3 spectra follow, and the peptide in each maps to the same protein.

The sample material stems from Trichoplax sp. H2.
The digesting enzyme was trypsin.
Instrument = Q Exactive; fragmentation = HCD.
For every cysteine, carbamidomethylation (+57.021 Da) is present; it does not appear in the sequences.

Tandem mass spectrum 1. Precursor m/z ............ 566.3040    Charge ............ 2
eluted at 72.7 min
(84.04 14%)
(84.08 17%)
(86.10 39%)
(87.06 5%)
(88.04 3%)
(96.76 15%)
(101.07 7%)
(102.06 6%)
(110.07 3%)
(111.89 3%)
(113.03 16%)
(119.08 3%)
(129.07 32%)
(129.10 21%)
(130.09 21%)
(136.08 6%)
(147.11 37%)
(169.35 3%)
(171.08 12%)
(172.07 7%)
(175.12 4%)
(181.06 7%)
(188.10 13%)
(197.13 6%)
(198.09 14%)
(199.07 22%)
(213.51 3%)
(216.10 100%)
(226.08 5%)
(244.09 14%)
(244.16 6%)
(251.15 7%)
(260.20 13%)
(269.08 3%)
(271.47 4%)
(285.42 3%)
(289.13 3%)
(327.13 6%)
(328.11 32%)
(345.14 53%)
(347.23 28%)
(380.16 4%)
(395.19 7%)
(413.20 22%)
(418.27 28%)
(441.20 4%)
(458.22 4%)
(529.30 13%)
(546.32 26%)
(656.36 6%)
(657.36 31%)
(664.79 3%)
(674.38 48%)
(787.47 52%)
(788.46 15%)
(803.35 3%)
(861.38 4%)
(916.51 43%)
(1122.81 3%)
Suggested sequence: TNELQQASLK
Probability: 99%
Assignments: 84.04: E-H2O immonium; 84.08: K-NH3 immonium; 86.10: L/I immonium; 87.06: N immonium; 101.07: Q immonium; 102.06: E immonium; 129.10: y1-H2O; 130.09: y1-NH3; 147.11: y1; 188.10: a2; 198.09: b2-H2O; 199.07: b2-NH3; 216.10: b2; 226.08: internal NE-H2O; 244.09: internal NE; 260.20: y2; 327.13: b3-H2O; 328.11: b3-NH3; 345.14: b3; 347.23: y3; 418.27: y4; 441.20: b4-NH3; 458.22: b4; 529.30: y5-NH3; 546.32: y5; 656.36: y6-H2O; 657.36: y6-NH3; 674.38: y6; 787.47: y7; 916.51: y8

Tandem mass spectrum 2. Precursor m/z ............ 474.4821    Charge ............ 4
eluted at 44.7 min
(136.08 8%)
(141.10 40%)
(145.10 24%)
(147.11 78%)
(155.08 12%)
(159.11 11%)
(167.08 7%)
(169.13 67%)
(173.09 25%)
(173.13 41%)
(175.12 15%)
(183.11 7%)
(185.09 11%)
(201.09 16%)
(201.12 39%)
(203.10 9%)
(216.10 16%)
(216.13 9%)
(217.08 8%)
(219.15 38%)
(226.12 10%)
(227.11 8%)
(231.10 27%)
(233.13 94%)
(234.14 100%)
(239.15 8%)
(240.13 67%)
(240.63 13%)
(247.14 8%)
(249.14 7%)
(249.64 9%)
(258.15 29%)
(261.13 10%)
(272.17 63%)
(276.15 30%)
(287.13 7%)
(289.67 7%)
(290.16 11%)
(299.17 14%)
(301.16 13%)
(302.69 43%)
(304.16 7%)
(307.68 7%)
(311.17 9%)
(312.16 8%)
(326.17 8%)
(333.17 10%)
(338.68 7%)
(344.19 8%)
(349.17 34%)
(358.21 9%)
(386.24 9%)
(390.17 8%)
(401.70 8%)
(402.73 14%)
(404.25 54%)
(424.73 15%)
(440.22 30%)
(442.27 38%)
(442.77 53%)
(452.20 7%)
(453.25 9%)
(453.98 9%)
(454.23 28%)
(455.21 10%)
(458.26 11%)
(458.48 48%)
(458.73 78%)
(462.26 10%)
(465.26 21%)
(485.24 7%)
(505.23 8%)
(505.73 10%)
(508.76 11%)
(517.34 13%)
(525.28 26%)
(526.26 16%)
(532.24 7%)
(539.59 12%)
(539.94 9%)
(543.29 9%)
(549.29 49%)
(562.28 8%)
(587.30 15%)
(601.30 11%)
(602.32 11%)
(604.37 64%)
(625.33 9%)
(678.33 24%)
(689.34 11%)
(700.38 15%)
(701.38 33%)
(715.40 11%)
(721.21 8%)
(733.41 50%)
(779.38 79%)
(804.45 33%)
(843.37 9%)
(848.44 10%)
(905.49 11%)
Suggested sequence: M(+15.99)LENKDNETAESIKEK
Probability: 99%
Assignments: 147.11: y1; 233.13: a2; 258.15: y2-H2O; 261.13: b2; 276.15: y2; 302.69: y5²⁺; 326.17: b3-CH4SO; 358.21: y6-H2O²⁺; 386.24: y3-H2O; 390.17: b3; 402.73: y7²⁺; 404.25: y3; 440.22: b4-CH4SO; 453.25: y8²⁺; 458.26: internal ESIK; 458.48: precursor-CH4SO⁴⁺; 458.73: precursor-CH4SO⁴⁺ 13C; 508.76: y9-H2O²⁺; 517.34: y4; 604.37: y5; 715.40: y6-H2O; 733.41: y6; 804.45: y7; 843.37: b7-H2O; 905.49: y8

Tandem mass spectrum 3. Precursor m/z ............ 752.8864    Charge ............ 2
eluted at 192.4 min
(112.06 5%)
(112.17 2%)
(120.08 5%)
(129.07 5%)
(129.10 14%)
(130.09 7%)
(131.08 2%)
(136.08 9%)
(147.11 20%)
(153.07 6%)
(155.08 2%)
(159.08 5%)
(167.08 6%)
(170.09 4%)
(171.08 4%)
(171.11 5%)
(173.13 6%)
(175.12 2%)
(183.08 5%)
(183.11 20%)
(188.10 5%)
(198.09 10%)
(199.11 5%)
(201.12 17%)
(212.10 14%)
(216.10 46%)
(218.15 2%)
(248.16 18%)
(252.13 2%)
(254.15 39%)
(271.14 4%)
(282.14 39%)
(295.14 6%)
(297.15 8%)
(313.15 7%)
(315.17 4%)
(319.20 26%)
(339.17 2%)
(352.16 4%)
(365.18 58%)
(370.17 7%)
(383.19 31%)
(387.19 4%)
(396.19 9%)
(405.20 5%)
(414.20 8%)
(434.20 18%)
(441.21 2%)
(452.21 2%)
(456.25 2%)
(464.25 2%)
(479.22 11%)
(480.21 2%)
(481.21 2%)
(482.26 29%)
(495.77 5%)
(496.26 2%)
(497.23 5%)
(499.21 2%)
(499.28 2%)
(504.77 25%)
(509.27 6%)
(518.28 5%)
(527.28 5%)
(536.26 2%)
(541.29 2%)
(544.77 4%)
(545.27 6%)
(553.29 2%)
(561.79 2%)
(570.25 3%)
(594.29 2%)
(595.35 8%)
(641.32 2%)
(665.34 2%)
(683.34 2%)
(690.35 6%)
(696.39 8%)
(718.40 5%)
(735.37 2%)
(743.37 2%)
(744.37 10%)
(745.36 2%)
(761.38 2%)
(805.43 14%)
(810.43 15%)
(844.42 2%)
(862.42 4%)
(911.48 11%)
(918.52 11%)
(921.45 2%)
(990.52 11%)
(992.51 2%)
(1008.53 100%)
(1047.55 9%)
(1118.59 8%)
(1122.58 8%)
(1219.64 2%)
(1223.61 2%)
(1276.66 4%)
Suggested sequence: (-17.03)-QAVTNPTNTLYATK
Probability: 99%
Assignments: 129.10: y1-H2O; 130.09: y1-NH3; 136.08: Y immonium; 147.11: y1; 155.08: a2; 171.11: internal AV; 173.13: internal VT-CO; 183.08: b2; 183.11: internal VT-H2O; 188.10: internal TN-CO; 198.09: internal TN-H2O; 199.11: internal PT; 201.12: internal VT; 212.10: internal NP; 216.10: internal TN; 248.16: y2; 254.15: a3; 282.14: b3; 295.14: internal TNP-H2O; 297.15: internal VTN-H2O; 313.15: internal TNP; 315.17: internal VTN; 319.20: y3; 365.18: b4-H2O; 383.19: b4; 414.20: internal TNPT; 456.25: y8²⁺; 464.25: y4-H2O; 479.22: b5-H2O; 480.21: b5-NH3; 482.26: y4; 495.77: y9-H2O²⁺; 496.26: y9-NH3²⁺; 497.23: b5; 504.77: y9²⁺; 527.28: internal PTNTL; 553.29: y10-NH3²⁺; 561.79: y10²⁺; 594.29: b6; 595.35: y5; 690.35: internal PTNTLY; 696.39: y6; 744.37: precursor-NH3²⁺; 810.43: y7; 911.48: y8; 990.52: y9-H2O; 1008.53: y9; 1122.58: y10; 1223.61: y11

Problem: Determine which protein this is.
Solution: Uncharacterized protein (TRIADDRAFT_64372, B3SBY2, Trichoplax adhaerens).

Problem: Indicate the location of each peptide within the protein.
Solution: QAVTNPTNTLYATK (66-79), MLENKDNETAESIKEK (549-564), TNELQQASLK (565-574).

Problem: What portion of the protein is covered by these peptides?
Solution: Of the 603 residues in the protein, the peptides cover 40, or 7%.